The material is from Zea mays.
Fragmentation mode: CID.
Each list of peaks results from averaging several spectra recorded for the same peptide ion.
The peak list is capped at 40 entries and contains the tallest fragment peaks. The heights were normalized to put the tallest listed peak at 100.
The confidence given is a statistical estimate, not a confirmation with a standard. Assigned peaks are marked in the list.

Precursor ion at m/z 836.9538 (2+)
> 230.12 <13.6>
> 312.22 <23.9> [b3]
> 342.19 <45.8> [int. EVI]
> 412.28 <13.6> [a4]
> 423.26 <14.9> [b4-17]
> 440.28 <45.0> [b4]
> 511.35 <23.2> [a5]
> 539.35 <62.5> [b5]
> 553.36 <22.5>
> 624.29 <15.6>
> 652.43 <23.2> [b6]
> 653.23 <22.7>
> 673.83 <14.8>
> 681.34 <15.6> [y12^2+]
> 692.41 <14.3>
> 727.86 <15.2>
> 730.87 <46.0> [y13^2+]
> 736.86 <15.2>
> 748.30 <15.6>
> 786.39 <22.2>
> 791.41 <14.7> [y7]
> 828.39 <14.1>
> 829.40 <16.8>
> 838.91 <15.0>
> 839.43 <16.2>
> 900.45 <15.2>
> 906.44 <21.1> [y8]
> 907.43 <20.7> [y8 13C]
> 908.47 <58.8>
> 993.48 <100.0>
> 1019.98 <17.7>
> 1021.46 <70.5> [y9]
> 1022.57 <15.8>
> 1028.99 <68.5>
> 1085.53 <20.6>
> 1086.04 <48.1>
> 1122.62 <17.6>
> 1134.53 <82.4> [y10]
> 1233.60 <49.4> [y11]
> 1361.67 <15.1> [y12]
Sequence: LVVQVLDDSTDEVIK
How sure: high, 99%
Runners-up: none in contention
Elemental formula: C73H125N17O27; Monoisotopic mass: 1671.8931 Da; Share of listed intensity explained: 50%; Bond coverage: 7 of 14; Order not shown by the fragments: L1-V2, S9-K15